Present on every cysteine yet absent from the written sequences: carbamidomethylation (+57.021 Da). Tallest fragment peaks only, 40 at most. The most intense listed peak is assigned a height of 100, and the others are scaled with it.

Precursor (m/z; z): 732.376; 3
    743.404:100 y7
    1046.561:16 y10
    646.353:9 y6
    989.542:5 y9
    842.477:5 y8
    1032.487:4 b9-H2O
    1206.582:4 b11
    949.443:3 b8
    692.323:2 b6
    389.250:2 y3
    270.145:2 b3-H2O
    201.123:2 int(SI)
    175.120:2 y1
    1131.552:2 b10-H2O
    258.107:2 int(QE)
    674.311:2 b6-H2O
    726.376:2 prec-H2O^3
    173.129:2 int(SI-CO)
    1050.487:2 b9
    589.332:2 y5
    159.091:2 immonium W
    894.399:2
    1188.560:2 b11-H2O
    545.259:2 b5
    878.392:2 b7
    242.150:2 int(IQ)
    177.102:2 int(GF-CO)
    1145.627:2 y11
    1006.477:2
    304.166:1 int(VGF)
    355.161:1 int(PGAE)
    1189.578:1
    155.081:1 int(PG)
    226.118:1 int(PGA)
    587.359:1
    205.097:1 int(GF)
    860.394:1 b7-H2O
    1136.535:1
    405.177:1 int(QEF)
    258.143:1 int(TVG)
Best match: SSIQEFWATVGFVPGAELTR 0.99
Theoretical neutral mass: 2194.1059 Da
Intensity explained: 96%
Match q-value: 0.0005
Precursor neutral mass: 2194.106 Da
Stretches of unproven order: S1-E5, A16-E17, L18-T19

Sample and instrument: In terms of species, the sample is from Nematostella vectensis. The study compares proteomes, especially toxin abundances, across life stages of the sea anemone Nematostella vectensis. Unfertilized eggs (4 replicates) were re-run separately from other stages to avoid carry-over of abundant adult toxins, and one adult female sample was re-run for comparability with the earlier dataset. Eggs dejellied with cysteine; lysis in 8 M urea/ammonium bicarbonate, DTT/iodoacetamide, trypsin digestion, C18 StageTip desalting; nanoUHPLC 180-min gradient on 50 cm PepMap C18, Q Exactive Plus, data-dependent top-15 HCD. enzyme=trypsin. The software merged each recognised isotope cluster into one peak at charge 1.